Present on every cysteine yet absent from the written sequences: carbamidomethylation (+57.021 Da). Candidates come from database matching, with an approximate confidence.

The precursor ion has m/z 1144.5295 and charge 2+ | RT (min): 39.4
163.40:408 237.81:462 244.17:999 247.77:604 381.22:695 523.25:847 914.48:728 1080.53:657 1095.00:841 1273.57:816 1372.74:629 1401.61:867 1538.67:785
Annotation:
244.17 y(2)
381.22 y(3)
523.25 b(4)
1095.00 y(17)^2
1273.57 y(10)
1401.61 y(11)
1538.67 y(12)
Suggested sequence: VPYYINHQTQTTCWDHPK
Match confidence: 90%
Modified residues: only the fixed ones | Molecular formula: C103H146N28O30S | Error: -1.6 ppm | Share of listed intensity explained: 63% | Bonds covered: 7 of 17 | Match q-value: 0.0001 | Protein: Utrophin (UTRN, P46939) | Residues: 2827-2844 | Taxon: Homo sapiens | Precursor neutral mass: 2287.044 Da

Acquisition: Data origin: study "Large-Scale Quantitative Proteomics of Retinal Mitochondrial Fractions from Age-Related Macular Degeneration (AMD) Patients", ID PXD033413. Taxonomy: Homo sapiens. RPE pellets freeze/thawed, differential centrifugation to organelle-enriched fraction; surfactant cocktail extraction, precipitation, on-pellet tryptic digestion; nano-LC (65 cm C18, 180 min) Orbitrap Fusion Lumos DDA, HCD, 240k MS1 (IonStar label-free). Sample conditions: material: retinal pigment epithelium, organelle-enriched fraction; clinical group: no AMD (Minnesota Grading System stage 1). The sample was digested using trypsin. Data were collected on Orbitrap Fusion Lumos.